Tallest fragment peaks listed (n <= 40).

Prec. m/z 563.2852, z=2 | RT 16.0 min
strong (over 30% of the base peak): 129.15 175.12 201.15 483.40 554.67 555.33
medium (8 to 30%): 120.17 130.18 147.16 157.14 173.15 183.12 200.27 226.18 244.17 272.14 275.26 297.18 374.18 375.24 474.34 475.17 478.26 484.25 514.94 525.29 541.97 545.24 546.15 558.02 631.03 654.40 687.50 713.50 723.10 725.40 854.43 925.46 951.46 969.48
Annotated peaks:
m/z 175.12: y1
m/z 654.40: y6
m/z 854.43: y8
m/z 969.48: y9
m/z 272.14: b2
m/z 951.46: b9
m/z 157.14: y1-H2O
m/z 129.15: a1
m/z 244.17: a2
m/z 554.67: prec-H2O²⁺
m/z 120.17: Imm-F
Assignment: RDSLGSFSTR
Match confidence: strong, 90%
Modified residues: none
Formula: C46H76N16O17
Theoretical neutral mass: 1124.5574 Da
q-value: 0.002
Protein match: 182 kDa tankyrase-1-binding protein (Tnks1bp1, P58871)
Residues: 864-873
Observed mass: 1124.556 Da
Stretches of unproven order: S3-L4, G5-T9

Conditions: Taxon: Mus musculus. Experimental condition: material: pancreatic cancer cells; genotype: wild type (parental); extract: cell surface biotinylation enrichment. The enzyme used for digestion was trypsin. Spectra from Orbitrap Fusion Lumos, fragmentation method HCD. Fragment tolerance: 0.5 m/z.